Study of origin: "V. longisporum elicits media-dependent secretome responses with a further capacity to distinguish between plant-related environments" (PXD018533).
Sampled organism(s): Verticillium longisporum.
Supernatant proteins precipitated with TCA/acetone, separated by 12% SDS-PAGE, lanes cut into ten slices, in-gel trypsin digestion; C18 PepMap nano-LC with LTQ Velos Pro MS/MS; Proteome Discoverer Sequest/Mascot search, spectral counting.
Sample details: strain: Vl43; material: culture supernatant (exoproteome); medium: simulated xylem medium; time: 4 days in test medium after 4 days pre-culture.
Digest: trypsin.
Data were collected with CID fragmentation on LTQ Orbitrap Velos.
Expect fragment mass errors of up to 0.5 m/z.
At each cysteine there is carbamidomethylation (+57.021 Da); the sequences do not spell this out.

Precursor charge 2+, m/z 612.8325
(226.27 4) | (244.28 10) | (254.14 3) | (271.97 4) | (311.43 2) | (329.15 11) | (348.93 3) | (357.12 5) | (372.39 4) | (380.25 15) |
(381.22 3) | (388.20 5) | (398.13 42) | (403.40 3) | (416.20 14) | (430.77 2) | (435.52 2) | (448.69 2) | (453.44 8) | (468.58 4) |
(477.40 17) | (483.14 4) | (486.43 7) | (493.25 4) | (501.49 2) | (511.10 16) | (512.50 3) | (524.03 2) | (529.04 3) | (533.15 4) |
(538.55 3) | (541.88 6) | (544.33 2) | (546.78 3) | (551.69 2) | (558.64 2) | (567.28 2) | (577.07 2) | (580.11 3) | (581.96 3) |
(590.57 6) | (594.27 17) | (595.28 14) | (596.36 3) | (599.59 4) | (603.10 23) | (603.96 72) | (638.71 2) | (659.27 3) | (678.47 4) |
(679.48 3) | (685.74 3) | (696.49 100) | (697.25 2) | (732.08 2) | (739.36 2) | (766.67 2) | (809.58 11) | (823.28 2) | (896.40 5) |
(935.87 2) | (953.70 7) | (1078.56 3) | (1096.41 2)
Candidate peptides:
  (fo)-NEGSLPLNKPK	probable, 90%
Modified residues: formylation on the N-terminus
Molecular formula: C53H89N15O18
Matched intensity: 62%
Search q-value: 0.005
Observed mass: 1223.650 Da
Annotated peaks:
226.27 → y2-H2O
244.28 → y2
254.14 → b2-H2O
329.15 → b3
372.39 → y3
388.20 → a4
398.13 → b4-H2O
416.20 → b4
477.40 → y9++
486.43 → y4
511.10 → b5-H2O
541.88 → y10++
603.96 → parent-H2O++
696.49 → y6
739.36 → b7
809.58 → y7
1078.56 → b10